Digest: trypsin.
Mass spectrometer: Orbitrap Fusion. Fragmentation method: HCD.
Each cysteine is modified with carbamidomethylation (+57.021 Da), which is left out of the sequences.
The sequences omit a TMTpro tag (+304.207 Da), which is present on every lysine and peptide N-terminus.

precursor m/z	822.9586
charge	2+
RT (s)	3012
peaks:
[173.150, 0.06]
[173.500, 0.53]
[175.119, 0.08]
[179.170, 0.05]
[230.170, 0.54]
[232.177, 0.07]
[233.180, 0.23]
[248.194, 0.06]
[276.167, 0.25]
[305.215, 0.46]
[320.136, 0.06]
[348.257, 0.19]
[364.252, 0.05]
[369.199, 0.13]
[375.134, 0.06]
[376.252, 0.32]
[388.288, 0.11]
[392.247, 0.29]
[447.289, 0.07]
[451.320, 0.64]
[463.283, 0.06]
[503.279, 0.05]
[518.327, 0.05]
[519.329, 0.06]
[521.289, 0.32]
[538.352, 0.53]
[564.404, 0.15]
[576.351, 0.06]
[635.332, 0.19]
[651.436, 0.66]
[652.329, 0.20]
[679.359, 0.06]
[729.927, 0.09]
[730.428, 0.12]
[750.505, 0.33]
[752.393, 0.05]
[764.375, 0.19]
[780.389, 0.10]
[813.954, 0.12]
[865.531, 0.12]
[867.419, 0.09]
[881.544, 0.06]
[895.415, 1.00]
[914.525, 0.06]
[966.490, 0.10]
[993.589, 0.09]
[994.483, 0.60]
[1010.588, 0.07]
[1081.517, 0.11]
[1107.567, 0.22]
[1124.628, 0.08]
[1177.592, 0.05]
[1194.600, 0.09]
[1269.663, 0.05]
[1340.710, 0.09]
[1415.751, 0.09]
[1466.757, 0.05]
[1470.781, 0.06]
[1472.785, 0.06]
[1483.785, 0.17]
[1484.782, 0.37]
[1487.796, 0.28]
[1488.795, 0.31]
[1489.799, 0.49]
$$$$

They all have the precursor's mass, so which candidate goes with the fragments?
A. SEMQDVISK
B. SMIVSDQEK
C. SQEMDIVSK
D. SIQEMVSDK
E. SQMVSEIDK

Answer A: SEMQDVISK. Matched b and y ions: 15 for A, 3 for B, 9 for C, 3 for D and 4 for E.

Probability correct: 0.99
What each peak is: 895.42 (b5); 651.44 (y3); 451.32 (y1); 994.48 (b6); 538.35 (y2); 305.22 (tag ion); 750.51 (y4); 521.29 (b2); 392.25 (b1); 1107.57 (b7); 652.33 (b3); 813.95 (p-H2O++); 865.53 (y5); 966.49 (a6); 780.39 (b4); 867.42 (a5); 1194.60 (b8); 993.59 (y6); 1124.63 (y7); 375.13 (int(MQD)); 503.28 (b2-H2O); 364.25 (a1); 752.39 (a4)